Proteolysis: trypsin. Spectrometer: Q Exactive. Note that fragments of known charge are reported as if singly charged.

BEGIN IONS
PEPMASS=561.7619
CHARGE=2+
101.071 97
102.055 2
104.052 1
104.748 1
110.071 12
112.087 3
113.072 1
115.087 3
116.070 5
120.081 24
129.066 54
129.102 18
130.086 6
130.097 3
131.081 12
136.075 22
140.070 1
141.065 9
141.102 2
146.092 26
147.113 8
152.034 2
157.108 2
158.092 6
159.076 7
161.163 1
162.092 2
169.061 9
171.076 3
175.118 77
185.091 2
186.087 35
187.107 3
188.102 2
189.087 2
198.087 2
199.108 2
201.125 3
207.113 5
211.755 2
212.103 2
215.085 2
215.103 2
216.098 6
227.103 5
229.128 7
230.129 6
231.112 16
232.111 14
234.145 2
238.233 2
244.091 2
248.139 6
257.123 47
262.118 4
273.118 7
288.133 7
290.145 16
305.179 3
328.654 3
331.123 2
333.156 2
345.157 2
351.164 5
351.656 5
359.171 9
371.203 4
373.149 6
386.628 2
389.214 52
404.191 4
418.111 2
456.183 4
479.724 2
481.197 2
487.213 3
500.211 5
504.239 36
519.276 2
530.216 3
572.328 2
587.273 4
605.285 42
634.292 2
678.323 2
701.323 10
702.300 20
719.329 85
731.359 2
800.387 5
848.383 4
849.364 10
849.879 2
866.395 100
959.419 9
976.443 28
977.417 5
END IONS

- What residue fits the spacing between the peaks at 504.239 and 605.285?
  The spacing of 101.046 matches threonine (T), whose residue mass is 101.048.

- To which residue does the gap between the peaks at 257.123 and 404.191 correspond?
  Gap of 147.068 observed, consistent with residue mass 147.068 for phenylalanine (F).

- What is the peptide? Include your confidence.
  * AGQFNTDVDR | high, 99%

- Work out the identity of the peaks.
  101.071 is a(2) | 112.087 is R-NH3 immonium | 120.081 is F immonium | 129.066 is b(2) | 157.108 is y(1)-H2O | 158.092 is y(1)-NH3 | 175.118 is y(1) | 186.087 is GQ internal | 187.107 is DV-CO internal | 188.102 is NT-CO internal | 198.087 is NT-H2O internal | 215.103 is DV internal | 216.098 is NT internal | 229.128 is a(3) | 257.123 is b(3) | 262.118 is FN internal | 273.118 is y(2)-NH3 | 290.145 is y(2) | 331.123 is NTD internal | 333.156 is GQF internal | 351.164 is y(6)-H2O 2+ | 351.656 is y(6)-NH3 2+ | 371.203 is y(3)-H2O | 389.214 is y(3) | 404.191 is b(4) | 487.213 is y(4)-NH3 | 504.239 is y(4) | 587.273 is y(5)-H2O | 605.285 is y(5) | 701.323 is y(6)-H2O | 702.300 is y(6)-NH3 | 719.329 is y(6) | 848.383 is y(7)-H2O | 849.364 is y(7)-NH3 | 866.395 is y(7) | 976.443 is y(8)-H2O

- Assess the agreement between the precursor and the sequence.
  Compared with the calculated m/z (561.7624), the error amounts to -0.8 ppm.